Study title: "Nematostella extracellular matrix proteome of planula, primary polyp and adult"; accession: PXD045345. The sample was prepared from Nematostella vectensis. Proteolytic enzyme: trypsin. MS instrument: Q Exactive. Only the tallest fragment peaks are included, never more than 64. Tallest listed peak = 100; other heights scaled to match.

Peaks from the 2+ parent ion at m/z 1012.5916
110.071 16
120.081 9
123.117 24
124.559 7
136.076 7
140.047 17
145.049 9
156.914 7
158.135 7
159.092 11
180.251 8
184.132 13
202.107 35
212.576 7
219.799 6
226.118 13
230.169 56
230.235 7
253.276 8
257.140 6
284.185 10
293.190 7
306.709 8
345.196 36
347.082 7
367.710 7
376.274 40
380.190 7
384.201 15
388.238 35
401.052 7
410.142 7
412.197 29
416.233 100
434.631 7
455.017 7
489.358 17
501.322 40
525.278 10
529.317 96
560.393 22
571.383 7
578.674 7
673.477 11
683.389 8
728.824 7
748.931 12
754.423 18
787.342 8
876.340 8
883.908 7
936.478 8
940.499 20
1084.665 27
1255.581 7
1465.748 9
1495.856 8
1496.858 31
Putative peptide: (+229.16)-DAIPGAWPWQIALK(+229.16) 99%
Calculated monoisotopic mass: 2023.1661 Da
Mass error: +1.3 ppm
Matched intensity: 60%
Bond coverage: 10 of 13
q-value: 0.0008
Observed mass: 2023.169 Da
Annotated peaks:
- 416.233: b2
- 529.317: b3
- 230.169: tag ion
- 376.274: y1
- 501.322: a3
- 345.196: b1
- 388.238: a2
- 412.197: int PWQ
- 1084.665: y7
- 560.393: y3
- 940.499: b7
- 754.423: b6
- 489.358: y2
- 226.118: int PGA
- 673.477: y4
- 159.092: W immonium
- 525.278: int PWQI
- 1495.856: y11
- 683.389: b5